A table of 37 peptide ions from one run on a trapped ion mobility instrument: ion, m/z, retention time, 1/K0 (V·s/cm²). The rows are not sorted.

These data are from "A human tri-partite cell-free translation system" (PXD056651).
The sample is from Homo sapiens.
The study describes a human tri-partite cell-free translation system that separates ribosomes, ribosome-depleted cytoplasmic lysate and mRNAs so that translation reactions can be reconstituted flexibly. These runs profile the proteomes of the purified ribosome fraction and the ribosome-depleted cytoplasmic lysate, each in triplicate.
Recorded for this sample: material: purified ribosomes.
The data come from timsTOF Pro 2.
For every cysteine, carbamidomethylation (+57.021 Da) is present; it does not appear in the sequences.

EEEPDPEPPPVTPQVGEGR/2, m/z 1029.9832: 56.0 min, 1/K0 1.130
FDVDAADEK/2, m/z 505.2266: 31.3 min, 1/K0 0.816
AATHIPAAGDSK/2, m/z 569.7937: 14.1 min, 1/K0 0.882
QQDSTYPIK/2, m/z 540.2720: 23.8 min, 1/K0 0.869
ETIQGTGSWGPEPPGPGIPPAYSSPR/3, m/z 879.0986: 78.6 min, 1/K0 0.975
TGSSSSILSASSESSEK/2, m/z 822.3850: 31.2 min, 1/K0 1.030
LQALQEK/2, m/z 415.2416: 19.8 min, 1/K0 0.746
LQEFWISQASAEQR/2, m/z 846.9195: 72.1 min, 1/K0 1.060
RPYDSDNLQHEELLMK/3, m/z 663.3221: 47.8 min, 1/K0 0.914
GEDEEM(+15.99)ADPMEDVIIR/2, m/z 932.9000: 73.4 min, 1/K0 1.095
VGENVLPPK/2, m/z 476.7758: 35.9 min, 1/K0 0.810
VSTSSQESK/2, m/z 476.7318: 7.5 min, 1/K0 0.774
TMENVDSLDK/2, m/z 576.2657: 32.3 min, 1/K0 0.877
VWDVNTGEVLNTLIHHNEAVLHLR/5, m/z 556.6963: 101.0 min, 1/K0 0.818
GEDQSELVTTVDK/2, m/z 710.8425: 40.9 min, 1/K0 0.971
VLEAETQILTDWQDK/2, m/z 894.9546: 85.0 min, 1/K0 1.112
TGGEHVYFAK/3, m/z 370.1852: 22.3 min, 1/K0 0.728
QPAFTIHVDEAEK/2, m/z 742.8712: 50.2 min, 1/K0 1.015
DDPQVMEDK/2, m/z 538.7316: 21.4 min, 1/K0 0.833
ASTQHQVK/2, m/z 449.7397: 0.9 min, 1/K0 0.779
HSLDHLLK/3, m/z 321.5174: 25.9 min, 1/K0 0.680
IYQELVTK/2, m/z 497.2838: 37.2 min, 1/K0 0.817
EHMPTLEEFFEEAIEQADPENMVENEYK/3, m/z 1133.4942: 105.1 min, 1/K0 1.069
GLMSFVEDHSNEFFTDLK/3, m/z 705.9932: 100.0 min, 1/K0 0.861
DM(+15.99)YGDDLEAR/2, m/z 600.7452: 32.3 min, 1/K0 0.894
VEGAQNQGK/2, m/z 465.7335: 6.3 min, 1/K0 0.761
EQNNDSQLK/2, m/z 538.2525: 9.2 min, 1/K0 0.861
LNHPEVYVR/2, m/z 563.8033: 29.1 min, 1/K0 0.920
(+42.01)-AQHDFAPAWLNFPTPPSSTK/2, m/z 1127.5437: 101.4 min, 1/K0 1.229
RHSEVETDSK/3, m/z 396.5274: 3.3 min, 1/K0 0.710
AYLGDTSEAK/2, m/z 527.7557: 21.3 min, 1/K0 0.859
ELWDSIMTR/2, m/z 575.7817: 79.0 min, 1/K0 0.882
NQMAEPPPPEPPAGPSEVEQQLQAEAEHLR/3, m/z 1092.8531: 89.3 min, 1/K0 1.083
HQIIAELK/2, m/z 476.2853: 31.7 min, 1/K0 0.852
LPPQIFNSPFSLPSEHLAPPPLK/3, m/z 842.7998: 103.5 min, 1/K0 1.036
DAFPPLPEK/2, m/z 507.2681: 62.7 min, 1/K0 0.803
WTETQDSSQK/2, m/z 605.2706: 12.2 min, 1/K0 0.878